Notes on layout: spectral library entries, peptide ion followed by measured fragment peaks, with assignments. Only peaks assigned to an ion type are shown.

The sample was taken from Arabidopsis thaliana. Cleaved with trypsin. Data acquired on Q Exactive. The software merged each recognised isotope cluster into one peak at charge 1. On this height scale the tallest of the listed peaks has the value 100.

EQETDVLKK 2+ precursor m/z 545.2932
(832.473,100) (y7)
(703.434,47) (y6)
(602.384,15) (y5)
(487.358,25) (y4)
(275.206,15) (y2)
(240.097,26) (b2-H2O)
(147.112,19) (y1)
(129.102,11) (y1-H2O)
Probability: 99%